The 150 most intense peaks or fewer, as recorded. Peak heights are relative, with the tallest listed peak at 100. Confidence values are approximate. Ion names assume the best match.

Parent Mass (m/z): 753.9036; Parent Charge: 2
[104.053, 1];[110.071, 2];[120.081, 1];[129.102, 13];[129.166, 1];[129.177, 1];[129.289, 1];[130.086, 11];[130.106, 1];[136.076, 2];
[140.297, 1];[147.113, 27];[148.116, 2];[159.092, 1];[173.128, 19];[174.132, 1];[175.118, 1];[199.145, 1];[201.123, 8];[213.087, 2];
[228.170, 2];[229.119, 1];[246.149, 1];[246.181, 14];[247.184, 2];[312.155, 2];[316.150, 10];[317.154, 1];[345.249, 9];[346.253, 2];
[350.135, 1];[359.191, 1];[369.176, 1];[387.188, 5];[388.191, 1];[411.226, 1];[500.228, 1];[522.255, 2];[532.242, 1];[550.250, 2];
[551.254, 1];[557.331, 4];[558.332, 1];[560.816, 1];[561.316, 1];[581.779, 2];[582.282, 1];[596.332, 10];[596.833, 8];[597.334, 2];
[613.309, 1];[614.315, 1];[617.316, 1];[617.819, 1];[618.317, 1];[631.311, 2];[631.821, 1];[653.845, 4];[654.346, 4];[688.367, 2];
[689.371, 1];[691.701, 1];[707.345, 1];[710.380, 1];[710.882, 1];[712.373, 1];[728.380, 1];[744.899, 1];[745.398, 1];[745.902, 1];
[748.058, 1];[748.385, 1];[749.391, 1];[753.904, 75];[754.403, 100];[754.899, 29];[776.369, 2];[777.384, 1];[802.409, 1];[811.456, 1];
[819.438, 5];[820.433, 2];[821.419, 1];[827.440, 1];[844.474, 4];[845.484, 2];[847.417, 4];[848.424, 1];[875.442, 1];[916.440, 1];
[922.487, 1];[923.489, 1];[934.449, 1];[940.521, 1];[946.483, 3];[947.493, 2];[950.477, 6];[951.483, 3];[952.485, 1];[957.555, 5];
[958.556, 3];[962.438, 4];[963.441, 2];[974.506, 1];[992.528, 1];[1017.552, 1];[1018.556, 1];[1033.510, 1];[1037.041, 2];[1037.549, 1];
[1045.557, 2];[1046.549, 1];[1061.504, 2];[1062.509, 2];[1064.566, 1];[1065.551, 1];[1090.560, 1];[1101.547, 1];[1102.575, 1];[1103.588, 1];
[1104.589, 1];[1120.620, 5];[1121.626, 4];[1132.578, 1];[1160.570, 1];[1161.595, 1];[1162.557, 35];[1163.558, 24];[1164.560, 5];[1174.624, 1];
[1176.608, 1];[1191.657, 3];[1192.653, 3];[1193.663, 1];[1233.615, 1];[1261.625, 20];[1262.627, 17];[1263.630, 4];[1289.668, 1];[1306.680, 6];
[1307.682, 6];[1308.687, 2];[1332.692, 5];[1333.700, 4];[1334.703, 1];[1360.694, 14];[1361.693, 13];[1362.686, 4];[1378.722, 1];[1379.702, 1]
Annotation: 754.40 precursor++ M+1; 753.90 precursor++; 1162.56 b10+; 754.90 precursor++ M+2; 147.11 y1+; 1163.56 b10+ M+1; 1261.63 b11+; 173.13 a2+; 1262.63 b11+ M+1; 246.18 y2+; 1360.69 b12+; 1361.69 b12+ M+1; 129.10 y1-H2O+; 130.09 y1-NH3+; 596.33 y10++; 316.15 b3+; 345.25 y3+; 596.83 y10++ M+1; 201.12 b2+; 950.48 b8+; 1307.68 y11+ M+1; 1306.68 y11+; 1164.56 b10+ M+2; 387.19 b4+; 1332.69 a12+; 1120.62 y9+; 957.56 y8+; 819.44 b7+; 1263.63 b11+ M+2; 654.35 y11++ M+1; 653.85 y11++; 1333.70 a12+ M+1; 557.33 y5+; 844.47 y7+; 1362.69 b12+ M+2; 1121.63 y9+ M+1; 958.56 y8+ M+1; 951.48 b8+ M+1; 1191.66 y10+; 1192.65 y10+ M+1; 688.37 y6+; 136.08 imm(Y); 845.48 y7+ M+1; 597.33 y10++ M+2; 228.17 y2-H2O+; 631.31 b11++; 247.18 y2+ M+1; 1308.69 y11+ M+2; 581.78 b10++; 312.16 int. PDV; 213.09 int. PD; 346.25 y3+ M+1; 550.25 b5+; 522.26 a5+; 148.12 y1+ M+1; 744.90 precursor-H2O++; 1103.59 y9-NH3+; 558.33 y5+ M+1; 745.40 precursor-H2O++ M+1; 582.28 b10++ M+1; 317.15 b3+ M+1; 174.13 a2+ M+1; 359.19 a4+; 532.24 b5-H2O+; 745.90 precursor-H2O++ M+2; 1334.70 a12+ M+2; 922.49 a8+; 940.52 y8-NH3+; 802.41 b7-NH3+; 827.44 y7-NH3+; 500.23 int. RMPD; 923.49 a8+ M+1; 952.49 b8+ M+2; 689.37 y6+ M+1; 388.19 b4+ M+1; 560.82 y9++; 411.23 int. PDVV; 1193.66 y10+ M+2; 369.18 b4-H2O+; 199.15 int. VV; 551.25 b5+ M+1; 104.05 imm(M); 350.14 int. DAY; 229.12 int. LD; 561.32 y9++ M+1; 1174.62 y10-NH3+; 1104.59 y9-NH3+ M+1
Ranking:
  SLDAYLRMPDVVK | 99%
Modified residues: none | Theoretical neutral mass: 1505.7912 Da | Precursor error: +1.0 ppm | Intensity explained: 89% | Cleavages seen: 10 of 12 | Species: Akkermansia muciniphila | Observed mass: 1505.793 Da

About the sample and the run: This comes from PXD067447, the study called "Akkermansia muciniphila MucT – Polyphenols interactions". Derived from Akkermansia muciniphila ATCC BAA-835. Sample details: strain: MucT (ATCC BAA-835); material: cells; medium: basal medium; treatment: vehicle control; time: 12 h. Digested with trypsin. Acquisition details: instrument Orbitrap Exploris 480, fragmentation HCD.